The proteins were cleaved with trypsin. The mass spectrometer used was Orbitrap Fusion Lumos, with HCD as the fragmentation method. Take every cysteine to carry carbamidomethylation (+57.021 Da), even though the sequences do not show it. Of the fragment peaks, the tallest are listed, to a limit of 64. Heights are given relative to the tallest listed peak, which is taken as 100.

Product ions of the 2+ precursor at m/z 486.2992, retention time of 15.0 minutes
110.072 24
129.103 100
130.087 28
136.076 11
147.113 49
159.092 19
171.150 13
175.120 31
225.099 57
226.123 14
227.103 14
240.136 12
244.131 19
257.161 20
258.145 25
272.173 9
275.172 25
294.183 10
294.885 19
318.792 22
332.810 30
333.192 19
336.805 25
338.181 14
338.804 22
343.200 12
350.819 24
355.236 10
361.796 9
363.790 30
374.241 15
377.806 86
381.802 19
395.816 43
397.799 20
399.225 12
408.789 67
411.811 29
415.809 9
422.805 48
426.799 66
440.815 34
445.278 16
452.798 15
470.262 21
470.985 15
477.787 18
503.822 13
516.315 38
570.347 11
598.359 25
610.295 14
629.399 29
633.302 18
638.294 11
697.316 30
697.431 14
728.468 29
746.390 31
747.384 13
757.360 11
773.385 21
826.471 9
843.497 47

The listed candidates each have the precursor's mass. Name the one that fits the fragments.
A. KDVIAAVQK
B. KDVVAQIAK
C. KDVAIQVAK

Answer A: KDVIAAVQK. Matched b and y ions: 12 for A, 6 for B and 7 for C.

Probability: 99%
Fragment assignments: y1-H2O 129.103, y1 147.113, y8 843.497, y5 516.315, y6 629.399, y7 728.468, y1-NH3 130.087, y2-NH3 258.145, y2 275.172, b6 598.359, y2-H2O 257.161, b2 244.131, parent-NH3++ 477.787, y4 445.278, y3 374.241, b2-NH3 227.103, b7 697.431, b2-H2O 226.123, b3 343.200, int(DVIA) 399.225, int(VIAA) 355.236, y8-NH3 826.471